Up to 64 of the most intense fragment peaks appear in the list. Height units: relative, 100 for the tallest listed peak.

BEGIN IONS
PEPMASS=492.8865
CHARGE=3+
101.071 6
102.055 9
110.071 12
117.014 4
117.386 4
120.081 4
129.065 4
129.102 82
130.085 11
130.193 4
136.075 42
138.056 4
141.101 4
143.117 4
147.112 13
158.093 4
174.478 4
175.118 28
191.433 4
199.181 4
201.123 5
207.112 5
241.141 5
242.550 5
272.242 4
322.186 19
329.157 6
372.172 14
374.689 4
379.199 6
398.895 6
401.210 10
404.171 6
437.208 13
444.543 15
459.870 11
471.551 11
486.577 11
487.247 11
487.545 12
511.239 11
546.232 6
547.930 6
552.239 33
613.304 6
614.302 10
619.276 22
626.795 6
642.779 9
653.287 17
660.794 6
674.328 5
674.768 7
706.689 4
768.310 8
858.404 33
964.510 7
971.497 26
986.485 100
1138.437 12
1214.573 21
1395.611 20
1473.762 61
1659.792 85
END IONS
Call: KKTGM(ox)M(ox)DTDDFR, probability 99%
Elemental formula: C59H97N17O23S2
Error: -0.5 ppm
Explained intensity: 25%
Neutral mass: 1475.638 Da
Order taken from the database: T3-M6
Annotation: immonium F 120.081, b2²⁺ 129.102, y1-NH3 158.093, y1 175.118, y2 322.186, b7-NH3²⁺ 404.171, y3 437.208, precursor-CH4SO³⁺ 471.551, y4 552.239, y5 653.287, y6 768.310, b10-NH3 1138.437

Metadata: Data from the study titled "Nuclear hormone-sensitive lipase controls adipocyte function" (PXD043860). Derived from Homo sapiens. Enzyme used for proteolysis: trypsin. The spectra were recorded on Q Exactive. The peak lists were processed by MaxQuant, which moves fragments of known charge to their 1+ m/z.